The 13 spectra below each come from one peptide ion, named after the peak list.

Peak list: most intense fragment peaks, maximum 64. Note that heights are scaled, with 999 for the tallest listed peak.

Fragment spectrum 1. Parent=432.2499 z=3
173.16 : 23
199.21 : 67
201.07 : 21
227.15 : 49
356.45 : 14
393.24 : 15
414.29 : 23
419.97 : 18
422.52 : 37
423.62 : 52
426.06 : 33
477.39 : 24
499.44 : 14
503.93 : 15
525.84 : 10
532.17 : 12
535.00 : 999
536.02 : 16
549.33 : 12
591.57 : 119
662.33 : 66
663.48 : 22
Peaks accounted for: 199.21 a2; 227.15 b2; 477.39 y8²⁺; 535.00 y9²⁺; 591.57 y10²⁺
Candidates, best first:
- LIDIEVISQHK | 99%
Mods: none
Monoisotopic mass: 1293.7293 Da
Observed mass: 1293.728 Da

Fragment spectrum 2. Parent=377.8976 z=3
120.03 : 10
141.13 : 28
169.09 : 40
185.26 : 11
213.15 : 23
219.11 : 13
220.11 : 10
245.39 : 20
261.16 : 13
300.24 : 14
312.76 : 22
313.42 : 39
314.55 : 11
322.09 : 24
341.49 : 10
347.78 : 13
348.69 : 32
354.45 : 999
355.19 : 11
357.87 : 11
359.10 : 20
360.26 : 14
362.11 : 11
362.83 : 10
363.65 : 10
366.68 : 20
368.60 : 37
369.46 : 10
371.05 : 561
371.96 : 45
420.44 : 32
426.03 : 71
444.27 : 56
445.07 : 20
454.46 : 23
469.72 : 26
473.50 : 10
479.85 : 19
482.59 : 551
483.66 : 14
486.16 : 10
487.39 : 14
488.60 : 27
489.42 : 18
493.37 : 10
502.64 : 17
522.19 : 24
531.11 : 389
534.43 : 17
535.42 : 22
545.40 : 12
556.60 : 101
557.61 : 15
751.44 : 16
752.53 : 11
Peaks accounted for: 141.13 a2; 169.09 b2; 354.45 y9³⁺; 426.03 y7²⁺; 482.59 y8²⁺; 531.11 y9²⁺
Candidates, best first:
- APLVFDKLTK | 99%
Mods: none
Monoisotopic mass: 1130.6699 Da
Observed mass: 1130.671 Da

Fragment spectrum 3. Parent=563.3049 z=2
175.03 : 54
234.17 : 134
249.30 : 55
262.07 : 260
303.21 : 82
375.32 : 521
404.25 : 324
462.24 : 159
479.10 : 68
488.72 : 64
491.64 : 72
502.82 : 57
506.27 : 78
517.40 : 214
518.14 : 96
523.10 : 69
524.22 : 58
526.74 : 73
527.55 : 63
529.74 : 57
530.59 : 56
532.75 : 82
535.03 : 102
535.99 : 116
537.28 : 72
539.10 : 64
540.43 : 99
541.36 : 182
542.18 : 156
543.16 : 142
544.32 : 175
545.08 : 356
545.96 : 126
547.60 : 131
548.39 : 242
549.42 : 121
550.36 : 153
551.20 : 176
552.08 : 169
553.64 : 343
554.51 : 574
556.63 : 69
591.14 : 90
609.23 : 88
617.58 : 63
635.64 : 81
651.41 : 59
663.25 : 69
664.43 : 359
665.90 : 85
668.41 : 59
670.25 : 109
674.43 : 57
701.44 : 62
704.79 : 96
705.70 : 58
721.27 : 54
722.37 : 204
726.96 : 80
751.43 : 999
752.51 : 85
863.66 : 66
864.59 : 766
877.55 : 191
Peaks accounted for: 175.03 y1; 234.17 a2; 262.07 b2; 303.21 y2; 375.32 b3; 404.25 y3; 462.24 b4; 506.27 y8²⁺; 517.40 y4; 554.51 p-H2O²⁺; 609.23 b5; 664.43 y5; 722.37 b6; 751.43 y6; 752.51 y6 iso1; 864.59 y7
Candidates, best first:
- NFLSFITQR | 99%
Mods: none
Monoisotopic mass: 1124.5978 Da
Observed mass: 1124.595 Da

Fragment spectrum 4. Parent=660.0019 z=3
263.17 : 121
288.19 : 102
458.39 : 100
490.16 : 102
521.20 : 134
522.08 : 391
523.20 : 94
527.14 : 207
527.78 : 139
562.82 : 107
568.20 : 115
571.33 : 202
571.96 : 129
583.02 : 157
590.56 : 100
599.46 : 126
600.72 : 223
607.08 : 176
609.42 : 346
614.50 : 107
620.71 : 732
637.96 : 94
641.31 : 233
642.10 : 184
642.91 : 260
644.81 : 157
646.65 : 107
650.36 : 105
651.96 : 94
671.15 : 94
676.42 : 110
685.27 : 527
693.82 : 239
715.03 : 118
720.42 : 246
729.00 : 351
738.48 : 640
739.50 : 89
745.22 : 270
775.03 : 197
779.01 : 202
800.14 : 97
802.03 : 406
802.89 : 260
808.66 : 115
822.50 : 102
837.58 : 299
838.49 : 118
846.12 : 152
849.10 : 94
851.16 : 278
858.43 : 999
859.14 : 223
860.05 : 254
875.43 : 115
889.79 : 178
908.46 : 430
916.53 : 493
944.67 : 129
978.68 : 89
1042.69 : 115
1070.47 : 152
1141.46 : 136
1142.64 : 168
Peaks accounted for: 263.17 b2; 490.16 b4 or y9²⁺; 522.08 y4; 523.20 y4 iso1; 571.33 b9²⁺; 609.42 y5; 620.71 b10²⁺; 651.96 y11²⁺; 676.42 b5; 685.27 b11²⁺; 729.00 b12²⁺; 738.48 y6; 739.50 y6 iso1; 745.22 y12²⁺; 837.58 y7; 838.49 y7 iso1; 851.16 b14-H2O²⁺; 858.43 y14²⁺; 860.05 b14²⁺; 908.46 y8; 916.53 b15²⁺; 1070.47 b8; 1141.46 b9
Candidates, best first:
- VYNLWHWAAVESFDIK | 99%
Mods: none
Monoisotopic mass: 1976.9785 Da
Observed mass: 1976.984 Da

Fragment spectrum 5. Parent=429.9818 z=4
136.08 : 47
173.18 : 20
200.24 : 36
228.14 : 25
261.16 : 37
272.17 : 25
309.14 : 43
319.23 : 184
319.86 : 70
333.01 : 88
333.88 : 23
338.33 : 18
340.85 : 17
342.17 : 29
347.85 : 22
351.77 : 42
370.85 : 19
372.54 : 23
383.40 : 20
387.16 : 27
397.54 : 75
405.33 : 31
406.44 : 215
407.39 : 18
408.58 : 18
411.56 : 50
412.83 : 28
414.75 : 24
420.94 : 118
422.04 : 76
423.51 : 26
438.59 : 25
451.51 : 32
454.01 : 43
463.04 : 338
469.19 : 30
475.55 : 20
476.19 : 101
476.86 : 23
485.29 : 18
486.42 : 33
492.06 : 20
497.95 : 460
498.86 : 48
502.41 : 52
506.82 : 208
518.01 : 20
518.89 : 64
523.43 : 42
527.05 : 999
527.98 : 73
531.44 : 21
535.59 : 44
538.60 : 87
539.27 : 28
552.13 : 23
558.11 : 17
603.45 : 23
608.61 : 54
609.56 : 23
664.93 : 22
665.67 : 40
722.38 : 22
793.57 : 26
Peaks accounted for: 261.16 y3; 333.01 b5²⁺ or y10³⁺; 405.33 b3; 406.44 y8²⁺; 463.04 y9²⁺; 476.19 y14³⁺; 497.95 y10²⁺; 502.41 b4; 527.05 y11²⁺; 603.45 y6
Candidates, best first:
- YKIPYGAIAHVQDGGK | 99%
Mods: none
Monoisotopic mass: 1715.8995 Da
Observed mass: 1715.898 Da

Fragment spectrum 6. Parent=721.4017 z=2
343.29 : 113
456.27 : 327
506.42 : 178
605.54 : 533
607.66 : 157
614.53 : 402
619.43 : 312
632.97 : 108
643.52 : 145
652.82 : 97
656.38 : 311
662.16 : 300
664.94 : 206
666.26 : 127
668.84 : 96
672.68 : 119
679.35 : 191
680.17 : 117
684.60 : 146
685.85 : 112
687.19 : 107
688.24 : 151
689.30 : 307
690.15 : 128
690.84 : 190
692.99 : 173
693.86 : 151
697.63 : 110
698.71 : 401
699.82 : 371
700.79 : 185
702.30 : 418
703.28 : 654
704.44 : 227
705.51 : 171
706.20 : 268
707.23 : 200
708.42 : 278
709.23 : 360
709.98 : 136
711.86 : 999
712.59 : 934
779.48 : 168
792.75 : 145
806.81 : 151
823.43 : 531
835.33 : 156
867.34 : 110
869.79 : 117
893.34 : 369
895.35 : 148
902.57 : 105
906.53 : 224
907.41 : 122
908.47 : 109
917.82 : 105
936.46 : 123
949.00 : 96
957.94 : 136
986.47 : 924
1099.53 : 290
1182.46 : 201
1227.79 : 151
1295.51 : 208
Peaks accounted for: 343.29 b3; 456.27 b4; 506.42 y4; 614.53 y10²⁺; 619.43 b5; 664.94 y11²⁺; 702.30 b6-H2O; 703.28 b6-NH3; 704.44 b6-NH3 iso1; 712.59 p-H2O²⁺; 823.43 y7; 835.33 b7; 936.46 b8; 986.47 y8; 1099.53 y9; 1182.46 b10; 1295.51 b11
Candidates, best first:
- ITQLYTDTFVIK | 99%
Mods: none
Monoisotopic mass: 1440.7864 Da
Observed mass: 1440.789 Da

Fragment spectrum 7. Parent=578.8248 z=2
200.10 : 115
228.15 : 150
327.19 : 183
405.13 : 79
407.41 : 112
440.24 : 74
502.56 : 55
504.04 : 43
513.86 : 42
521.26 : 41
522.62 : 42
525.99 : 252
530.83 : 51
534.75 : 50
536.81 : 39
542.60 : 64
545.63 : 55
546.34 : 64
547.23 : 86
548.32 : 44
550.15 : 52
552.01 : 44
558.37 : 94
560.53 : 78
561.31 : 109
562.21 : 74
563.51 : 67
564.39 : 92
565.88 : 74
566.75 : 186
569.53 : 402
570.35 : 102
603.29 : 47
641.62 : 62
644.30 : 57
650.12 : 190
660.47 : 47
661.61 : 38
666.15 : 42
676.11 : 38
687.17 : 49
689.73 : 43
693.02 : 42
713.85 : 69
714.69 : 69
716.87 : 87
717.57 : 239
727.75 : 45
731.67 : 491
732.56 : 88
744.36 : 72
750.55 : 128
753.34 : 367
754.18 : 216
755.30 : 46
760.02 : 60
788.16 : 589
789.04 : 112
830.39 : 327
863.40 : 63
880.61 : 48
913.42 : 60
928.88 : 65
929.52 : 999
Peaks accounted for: 200.10 a2; 228.15 b2; 327.19 b3; 407.41 y3; 440.24 b4; 569.53 p-H2O²⁺; 603.29 b5; 717.57 y5; 750.55 b6; 830.39 y6; 913.42 b7; 929.52 y7
Candidates, best first:
- NIVLYFYPK | 99%
Mods: none
Monoisotopic mass: 1155.6328 Da
Observed mass: 1155.635 Da

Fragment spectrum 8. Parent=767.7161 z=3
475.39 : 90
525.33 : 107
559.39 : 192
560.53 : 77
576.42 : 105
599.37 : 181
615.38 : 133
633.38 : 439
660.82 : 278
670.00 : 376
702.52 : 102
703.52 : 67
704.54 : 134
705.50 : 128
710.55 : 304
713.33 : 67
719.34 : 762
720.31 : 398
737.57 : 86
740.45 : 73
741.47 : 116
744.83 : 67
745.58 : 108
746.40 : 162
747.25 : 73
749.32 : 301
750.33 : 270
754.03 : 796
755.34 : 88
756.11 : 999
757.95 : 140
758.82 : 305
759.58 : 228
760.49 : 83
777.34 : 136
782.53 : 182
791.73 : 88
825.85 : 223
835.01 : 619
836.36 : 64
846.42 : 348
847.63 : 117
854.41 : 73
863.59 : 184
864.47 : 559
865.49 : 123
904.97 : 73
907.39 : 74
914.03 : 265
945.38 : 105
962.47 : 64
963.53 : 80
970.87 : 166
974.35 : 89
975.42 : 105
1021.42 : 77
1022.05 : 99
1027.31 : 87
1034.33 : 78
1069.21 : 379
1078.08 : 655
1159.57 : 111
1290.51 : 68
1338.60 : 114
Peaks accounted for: 475.39 y4; 559.39 y5-NH3; 560.53 y5-NH3 iso1; 576.42 y5; 599.37 b6-H2O; 615.38 y6-H2O; 633.38 y6; 660.82 b12-H2O²⁺; 670.00 b12²⁺; 710.55 b13-H2O²⁺; 719.34 b13²⁺; 746.40 b7; 747.25 b7 iso1; 754.03 b14-H2O²⁺; 777.34 y8; 782.53 b15-H2O²⁺; 791.73 b15²⁺; 835.01 b16²⁺; 854.41 b17-H2O²⁺; 863.59 b17²⁺; 864.47 y9; 865.49 y9 iso1; 904.97 b18-H2O²⁺; 914.03 b18²⁺; 963.53 y10; 1021.42 b20²⁺; 1069.21 b21-H2O²⁺; 1078.08 b21²⁺; 1338.60 b12
Candidates, best first:
- VMIGDTEKEATYVSGSGTNTLK | 99%
Mods: none
Monoisotopic mass: 2300.1206 Da
Observed mass: 2300.126 Da

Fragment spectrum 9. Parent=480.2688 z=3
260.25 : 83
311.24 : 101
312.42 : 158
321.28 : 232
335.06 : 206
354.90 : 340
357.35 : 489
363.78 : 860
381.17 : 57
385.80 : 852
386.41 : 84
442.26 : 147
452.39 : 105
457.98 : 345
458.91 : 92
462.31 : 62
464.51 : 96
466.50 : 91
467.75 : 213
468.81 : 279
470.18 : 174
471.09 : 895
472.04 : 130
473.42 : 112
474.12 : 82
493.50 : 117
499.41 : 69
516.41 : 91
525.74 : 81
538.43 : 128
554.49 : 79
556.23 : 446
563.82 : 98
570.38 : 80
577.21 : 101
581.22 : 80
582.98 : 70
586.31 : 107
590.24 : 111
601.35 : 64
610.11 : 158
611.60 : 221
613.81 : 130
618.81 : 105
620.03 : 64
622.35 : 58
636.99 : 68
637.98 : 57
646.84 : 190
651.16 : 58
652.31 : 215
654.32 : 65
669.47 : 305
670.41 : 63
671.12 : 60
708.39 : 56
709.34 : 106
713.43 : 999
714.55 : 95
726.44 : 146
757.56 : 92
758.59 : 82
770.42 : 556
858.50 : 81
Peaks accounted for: 260.25 y2; 354.90 b7-H2O²⁺; 357.35 y6²⁺; 363.78 b7²⁺; 385.80 y7²⁺; 442.26 b4 or y8²⁺; 499.41 y9²⁺; 525.74 b10²⁺; 556.23 b5; 563.82 y10²⁺; 590.24 b11²⁺; 646.84 b12²⁺ or y12-H2O²⁺; 669.47 b6; 670.41 b6 iso1; 708.39 b7-H2O; 713.43 y6; 714.55 y6 iso1; 726.44 b7; 770.42 y7
Candidates, best first:
- QALENIGPQVEIK | 99%
Mods: none
Monoisotopic mass: 1437.7827 Da
Observed mass: 1437.785 Da

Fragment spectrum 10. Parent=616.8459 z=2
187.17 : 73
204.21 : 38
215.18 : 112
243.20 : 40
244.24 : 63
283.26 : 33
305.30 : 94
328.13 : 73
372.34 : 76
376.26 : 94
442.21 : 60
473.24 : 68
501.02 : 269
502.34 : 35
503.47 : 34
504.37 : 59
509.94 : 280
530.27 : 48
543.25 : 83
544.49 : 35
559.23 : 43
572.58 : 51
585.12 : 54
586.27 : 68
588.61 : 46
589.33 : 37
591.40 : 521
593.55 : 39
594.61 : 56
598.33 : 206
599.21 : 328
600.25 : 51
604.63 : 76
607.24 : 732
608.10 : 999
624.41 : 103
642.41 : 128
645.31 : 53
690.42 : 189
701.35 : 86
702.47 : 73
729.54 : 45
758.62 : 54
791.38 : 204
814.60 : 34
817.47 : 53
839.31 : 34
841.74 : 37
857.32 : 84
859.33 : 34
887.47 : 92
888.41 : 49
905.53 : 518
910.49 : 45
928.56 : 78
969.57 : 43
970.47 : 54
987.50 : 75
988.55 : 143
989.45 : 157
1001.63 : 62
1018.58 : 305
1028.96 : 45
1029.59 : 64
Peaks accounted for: 204.21 y2; 215.18 b2; 305.30 y3; 376.26 y4; 442.21 b4; 501.02 y10-H2O²⁺; 504.37 y5; 509.94 y10²⁺; 543.25 b5; 591.40 y6; 608.10 p-H2O²⁺; 624.41 b6-H2O; 642.41 b6; 690.42 y7; 729.54 b7; 791.38 y8; 887.47 y9-H2O; 905.53 y9; 910.49 b9-H2O; 928.56 b9; 1018.58 y10; 1029.59 b10
Candidates, best first:
- TLINTVSQATGK | 99%
Mods: none
Monoisotopic mass: 1231.6772 Da
Observed mass: 1231.677 Da

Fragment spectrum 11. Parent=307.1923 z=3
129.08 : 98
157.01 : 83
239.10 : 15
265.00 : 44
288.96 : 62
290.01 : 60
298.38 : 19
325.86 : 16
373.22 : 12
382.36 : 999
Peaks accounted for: 129.08 a2 or y1-H2O; 157.01 b2; 382.36 y6²⁺
Candidates, best first:
- GVLKDFIK | 85%
Mods: none
Monoisotopic mass: 918.5539 Da
Observed mass: 918.555 Da

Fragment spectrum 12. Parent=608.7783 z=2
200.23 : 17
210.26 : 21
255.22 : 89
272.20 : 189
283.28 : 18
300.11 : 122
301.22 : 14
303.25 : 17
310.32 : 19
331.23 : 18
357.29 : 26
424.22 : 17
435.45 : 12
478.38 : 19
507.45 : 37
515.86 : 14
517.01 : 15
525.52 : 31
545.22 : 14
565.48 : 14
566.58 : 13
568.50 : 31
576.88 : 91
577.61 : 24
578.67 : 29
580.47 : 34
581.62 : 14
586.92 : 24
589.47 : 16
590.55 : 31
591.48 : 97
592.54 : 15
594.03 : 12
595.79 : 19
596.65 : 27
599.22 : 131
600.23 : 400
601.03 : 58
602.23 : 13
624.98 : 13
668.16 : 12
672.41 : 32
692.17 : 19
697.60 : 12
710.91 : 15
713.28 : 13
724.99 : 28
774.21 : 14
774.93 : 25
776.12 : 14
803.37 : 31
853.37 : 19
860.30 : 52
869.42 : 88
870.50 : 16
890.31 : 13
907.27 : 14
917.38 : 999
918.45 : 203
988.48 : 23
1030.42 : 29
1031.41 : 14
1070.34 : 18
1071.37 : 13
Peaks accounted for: 272.20 a2; 300.11 b2; 357.29 b3; 525.52 y4; 672.41 y5; 803.37 y6; 860.30 y7; 917.38 y8; 918.45 y8 iso1; 1030.42 y9; 1031.41 y9 iso1
Candidates, best first:
- WLGGMM(+15.99)TNYK | 95%
- WLGGM(+15.99)MTNYK | 5%
Mods: oxidation on M6
Monoisotopic mass: 1215.5417 Da
Observed mass: 1215.542 Da

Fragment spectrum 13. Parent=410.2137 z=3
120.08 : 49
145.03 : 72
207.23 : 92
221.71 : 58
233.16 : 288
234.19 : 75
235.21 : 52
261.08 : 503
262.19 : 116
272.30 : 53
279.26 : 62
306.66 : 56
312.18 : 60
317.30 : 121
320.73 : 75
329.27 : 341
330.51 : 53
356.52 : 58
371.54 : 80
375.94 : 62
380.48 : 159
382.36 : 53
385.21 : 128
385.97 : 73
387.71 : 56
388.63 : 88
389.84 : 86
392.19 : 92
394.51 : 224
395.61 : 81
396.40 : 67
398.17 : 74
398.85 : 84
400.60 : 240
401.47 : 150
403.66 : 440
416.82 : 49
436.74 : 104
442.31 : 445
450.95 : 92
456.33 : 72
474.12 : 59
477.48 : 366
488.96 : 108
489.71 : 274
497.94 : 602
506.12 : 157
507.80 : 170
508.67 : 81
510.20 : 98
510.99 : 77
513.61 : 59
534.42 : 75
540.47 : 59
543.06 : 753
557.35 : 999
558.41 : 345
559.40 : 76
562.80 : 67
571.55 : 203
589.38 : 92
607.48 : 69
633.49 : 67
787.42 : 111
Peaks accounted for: 120.08 immonium F; 145.03 b2; 221.71 y4²⁺; 272.30 y2; 320.73 b6²⁺; 329.27 y3; 385.21 b7-H2O²⁺; 394.51 b7²⁺; 442.31 y4; 450.95 b8²⁺; 477.48 y8²⁺; 543.06 y9²⁺; 571.55 y10²⁺; 589.38 y5; 787.42 b7
Candidates, best first:
- SGMNHLFIGPR | 99%
Mods: none
Monoisotopic mass: 1227.6183 Da
Observed mass: 1227.619 Da

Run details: The study's record names Bathymodiolus thermophilus and Bathymodiolus azoricus. The peptides result from digestion with trypsin. Expect fragment mass errors of up to 0.5 m/z.